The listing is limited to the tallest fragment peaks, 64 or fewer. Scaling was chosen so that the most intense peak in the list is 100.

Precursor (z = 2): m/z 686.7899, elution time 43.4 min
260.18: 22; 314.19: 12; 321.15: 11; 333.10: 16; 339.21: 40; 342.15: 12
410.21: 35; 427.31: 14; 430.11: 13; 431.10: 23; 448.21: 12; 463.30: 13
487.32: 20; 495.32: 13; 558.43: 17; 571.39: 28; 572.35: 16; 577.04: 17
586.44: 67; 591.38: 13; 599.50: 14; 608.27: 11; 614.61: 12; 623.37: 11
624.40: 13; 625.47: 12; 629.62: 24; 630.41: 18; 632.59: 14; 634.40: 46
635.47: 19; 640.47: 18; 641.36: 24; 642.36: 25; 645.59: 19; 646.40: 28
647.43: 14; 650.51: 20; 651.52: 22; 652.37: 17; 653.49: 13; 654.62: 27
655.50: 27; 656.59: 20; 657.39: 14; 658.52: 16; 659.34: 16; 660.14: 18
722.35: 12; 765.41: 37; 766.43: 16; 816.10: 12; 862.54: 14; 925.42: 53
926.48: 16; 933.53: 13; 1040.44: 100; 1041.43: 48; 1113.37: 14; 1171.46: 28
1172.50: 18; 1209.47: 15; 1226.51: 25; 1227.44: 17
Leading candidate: NSMDC[Carbamidomethyl]MM[Oxidation]QVIK (prob. 0.98)
Mods: carbamidomethylation on C5 and oxidation on M7
Chemical formula: C53H93N15O19S4
Mass error: -0.2 ppm
Matched intensity: 47%
Backbone bonds with an ion: 8 of 10
Precursor neutral mass: 1371.565 Da
Annotated peaks: 260.18 = y2+ | 333.10 = b3+ | 430.11 = b4-H2O+ | 431.10 = b4-NH3+ | 448.21 = b4+ | 463.30 = y7++ | 487.32 = y4+ | 586.44 = y9++ | 608.27 = b5+ | 634.40 = y5+ | 635.47 = y5+ M+1 | 765.41 = y6+ | 766.43 = y6+ M+1 | 925.42 = y7+ | 926.48 = y7+ M+1 | 1040.44 = y8+ | 1041.43 = y8+ M+1 | 1113.37 = b9+ | 1171.46 = y9+ | 1172.50 = y9+ M+1 | 1209.47 = b10-NH3+ | 1226.51 = b10+ | 1227.44 = b10+ M+1

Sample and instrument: The sample was obtained from Trypanosoma cruzi Dm28c. Recorded for this sample: strain: Dm28c; genotype: wild type. The peptides come from proteins digested with trypsin. MS used: LTQ Orbitrap XL ETD. Expect fragment mass errors of up to 0.5 m/z.